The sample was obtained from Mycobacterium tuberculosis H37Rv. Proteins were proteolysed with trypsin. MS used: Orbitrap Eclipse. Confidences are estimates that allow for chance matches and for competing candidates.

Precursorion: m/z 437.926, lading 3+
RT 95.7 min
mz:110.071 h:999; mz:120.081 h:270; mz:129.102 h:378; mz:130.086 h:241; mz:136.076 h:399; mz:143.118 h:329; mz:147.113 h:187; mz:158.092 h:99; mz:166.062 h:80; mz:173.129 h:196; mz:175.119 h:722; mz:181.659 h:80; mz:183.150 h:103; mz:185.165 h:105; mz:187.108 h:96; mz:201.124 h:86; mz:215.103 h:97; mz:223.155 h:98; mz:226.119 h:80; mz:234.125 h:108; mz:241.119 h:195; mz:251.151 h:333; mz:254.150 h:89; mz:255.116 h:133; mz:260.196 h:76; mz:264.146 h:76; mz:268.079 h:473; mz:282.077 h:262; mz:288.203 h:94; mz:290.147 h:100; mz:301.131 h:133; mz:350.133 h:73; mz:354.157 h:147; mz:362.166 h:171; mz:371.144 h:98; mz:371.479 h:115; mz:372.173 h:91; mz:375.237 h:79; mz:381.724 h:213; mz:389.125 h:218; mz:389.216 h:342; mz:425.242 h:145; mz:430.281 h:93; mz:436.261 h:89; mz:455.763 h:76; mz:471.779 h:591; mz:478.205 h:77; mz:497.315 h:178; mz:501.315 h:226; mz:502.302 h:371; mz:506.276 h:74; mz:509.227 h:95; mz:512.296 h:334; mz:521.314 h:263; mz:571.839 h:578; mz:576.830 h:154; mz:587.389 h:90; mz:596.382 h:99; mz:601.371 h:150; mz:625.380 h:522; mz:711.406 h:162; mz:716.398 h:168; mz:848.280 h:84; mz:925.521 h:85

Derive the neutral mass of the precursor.
The expression (m/z − 1.00728) × 3 evaluates to 1310.756 Da.

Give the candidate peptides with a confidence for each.
1) TGKPLVDVIVDR - 0.99

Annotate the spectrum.
175.119 = y(1), 502.302 = y(4), 389.216 = y(3), 497.315 = b(5), 716.398 = y(6), 711.406 = b(7), 601.371 = y(5), 290.147 = y(2), 596.382 = b(6), 158.092 = y(1)-NH3